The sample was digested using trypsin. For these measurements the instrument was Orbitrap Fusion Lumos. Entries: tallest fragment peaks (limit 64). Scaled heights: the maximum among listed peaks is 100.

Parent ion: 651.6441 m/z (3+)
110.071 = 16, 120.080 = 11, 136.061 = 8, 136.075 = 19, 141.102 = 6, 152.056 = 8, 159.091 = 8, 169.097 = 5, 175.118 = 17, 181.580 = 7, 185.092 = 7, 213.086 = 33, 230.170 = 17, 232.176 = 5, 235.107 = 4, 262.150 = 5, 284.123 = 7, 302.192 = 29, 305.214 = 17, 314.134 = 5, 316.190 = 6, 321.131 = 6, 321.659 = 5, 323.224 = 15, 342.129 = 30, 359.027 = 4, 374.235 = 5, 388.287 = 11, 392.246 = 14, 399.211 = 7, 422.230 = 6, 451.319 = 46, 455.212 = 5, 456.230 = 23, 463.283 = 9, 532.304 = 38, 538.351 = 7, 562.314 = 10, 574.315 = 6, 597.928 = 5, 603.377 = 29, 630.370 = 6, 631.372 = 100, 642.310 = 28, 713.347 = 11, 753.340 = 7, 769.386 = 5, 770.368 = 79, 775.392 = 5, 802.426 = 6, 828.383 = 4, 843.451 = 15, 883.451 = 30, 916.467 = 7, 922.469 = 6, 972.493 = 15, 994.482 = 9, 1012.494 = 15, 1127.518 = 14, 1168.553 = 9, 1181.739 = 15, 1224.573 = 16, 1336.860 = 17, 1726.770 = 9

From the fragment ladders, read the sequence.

Precursor at m/z 651.6441 and 3+, hence neutral mass 1951.910 Da.

y series (read from the C-terminus; start 19.018, water plus a proton):
y1 175.118: +156.100 = R
y2 262.150: +87.032 = S
y3 399.211: +137.061 = H
y4 456.230: +57.019 = G
y5 642.310: +186.080 = W
y6 713.347: +71.037 = A
y7 770.368: +57.021 = G
y8 883.451: +113.083 = L/I
y9 1012.494: +129.043 = E
y10 1127.518: +115.024 = D
y11 1224.573: +97.055 = P
Step from the last y ion to MH+: 728.34 = a stretch that the mass alone does not identify

b ladder, read from the N-terminal end, beginning with a proton (1.007):
b1 392.246: +391.239 = S with the terminal +304.21
b2 463.283: +71.037 = A

Between the cleavages of b 463.283 and y 1224.573, by the precursor mass: 266.07 = a stretch that the mass alone does not identify

Result: (tmtpro)-SA<266.07>PDELGAWGHSR, incomplete where a mass is shown. Read L as L or I.

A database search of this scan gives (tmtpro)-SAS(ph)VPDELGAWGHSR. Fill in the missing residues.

S(ph)V accounts for the 266.07 gap (calc. 266.067).
Whole peptide: calculated 1951.911 Da, measured 1951.910.

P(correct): 99%
Peak identities: 110.071 = imm. H | 159.091 = imm. W | 175.118 = y1 | 185.092 = internal PD-CO | 213.086 = internal PD | 262.150 = y2 | 305.214 = cleaved tag | 321.659 = y5++ | 342.129 = internal PDE | 392.246 = b1 | 399.211 = y3 | 455.212 = internal PDEL | 456.230 = y4 | 463.283 = b2 | 532.304 = b3-H3PO4 | 631.372 = b4-H3PO4 | 642.310 = y5 | 713.347 = y6 | 753.340 = y7-NH3 | 770.368 = y7 | 843.451 = b6-H3PO4 | 883.451 = y8 | 972.493 = b7-H3PO4 | 994.482 = y9-H2O | 1012.494 = y9 | 1127.518 = y10 | 1224.573 = y11